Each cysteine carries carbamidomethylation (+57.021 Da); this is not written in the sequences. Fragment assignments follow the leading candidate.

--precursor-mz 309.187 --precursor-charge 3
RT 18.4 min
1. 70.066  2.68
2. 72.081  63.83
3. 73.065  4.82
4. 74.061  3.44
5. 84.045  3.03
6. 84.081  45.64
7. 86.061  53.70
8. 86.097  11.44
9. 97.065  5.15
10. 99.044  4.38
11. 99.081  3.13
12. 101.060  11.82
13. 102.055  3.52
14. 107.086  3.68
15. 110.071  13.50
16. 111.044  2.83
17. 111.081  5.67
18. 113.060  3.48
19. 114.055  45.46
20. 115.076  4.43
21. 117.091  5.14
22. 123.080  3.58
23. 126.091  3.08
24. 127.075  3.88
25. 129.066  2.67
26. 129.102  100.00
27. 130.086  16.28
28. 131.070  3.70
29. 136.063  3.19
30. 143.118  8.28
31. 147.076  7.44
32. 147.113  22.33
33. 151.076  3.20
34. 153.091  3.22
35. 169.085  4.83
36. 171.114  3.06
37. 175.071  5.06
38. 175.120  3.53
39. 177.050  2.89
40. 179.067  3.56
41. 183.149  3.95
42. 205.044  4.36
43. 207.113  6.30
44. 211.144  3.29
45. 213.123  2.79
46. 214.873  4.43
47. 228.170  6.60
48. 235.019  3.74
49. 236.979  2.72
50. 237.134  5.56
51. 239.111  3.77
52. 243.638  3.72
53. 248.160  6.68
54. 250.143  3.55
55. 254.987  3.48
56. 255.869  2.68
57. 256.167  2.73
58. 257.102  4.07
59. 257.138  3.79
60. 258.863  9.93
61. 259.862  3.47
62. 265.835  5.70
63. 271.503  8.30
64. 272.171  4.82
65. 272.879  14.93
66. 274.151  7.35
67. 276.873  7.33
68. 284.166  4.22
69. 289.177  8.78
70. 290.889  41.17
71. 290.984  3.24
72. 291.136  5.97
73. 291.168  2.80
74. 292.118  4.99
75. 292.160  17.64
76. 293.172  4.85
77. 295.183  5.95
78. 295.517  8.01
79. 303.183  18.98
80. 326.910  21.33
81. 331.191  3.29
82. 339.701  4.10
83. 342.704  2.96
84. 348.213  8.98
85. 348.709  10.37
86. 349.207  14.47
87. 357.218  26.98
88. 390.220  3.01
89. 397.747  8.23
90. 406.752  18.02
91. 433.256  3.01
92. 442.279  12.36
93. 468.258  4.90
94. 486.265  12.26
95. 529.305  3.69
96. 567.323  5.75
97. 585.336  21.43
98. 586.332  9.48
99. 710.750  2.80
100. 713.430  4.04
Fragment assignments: 72.081 V immonium, 74.061 y1++, 84.081 K-NH3 immonium, 86.061 a1+, 110.071 H immonium, 114.055 b1+, 129.102 y1-H2O+, 130.086 y1-NH3+, 147.113 y1+, 171.114 b3++, 213.123 b2+, 228.170 int. VK, 237.134 int. VH, 243.638 y4++, 248.160 y2+, 271.503 y7+++, 284.166 y5-H2O++, 289.177 b5++, 293.172 y5++, 303.183 prec-H2O+++, 331.191 y3-H2O+, 339.701 b6++, 348.213 y6-H2O++, 348.709 y6-NH3++, 349.207 y3+, 357.218 y6++, 390.220 b7++, 397.747 y7-H2O++, 406.752 y7++, 468.258 y4-H2O+, 486.265 y4+, 567.323 y5-H2O+, 585.336 y5+, 713.430 y6+
ID: (ac)-AVKVHTTK
Assignment confidence: 0.99
Alternatives: none
Modifications: acetylation on the N-terminus | Formula: C41H72N12O12 | Share of listed intensity explained: 60% | Protein match: Electrogenic aspartate/glutamate antiporter SLC25A12, mitochondrial (Slc25a12, Q8BH59) | Position in protein: 2-9 | Order not shown by the fragments: none

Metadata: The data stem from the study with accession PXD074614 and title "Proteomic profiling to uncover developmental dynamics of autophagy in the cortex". organism=Mus musculus. Sample conditions: material: cortical synaptosomes; genotype: wild type; time: postnatal day 5. Cleavage enzyme: trypsin. Instrument of acquisition: Q Exactive.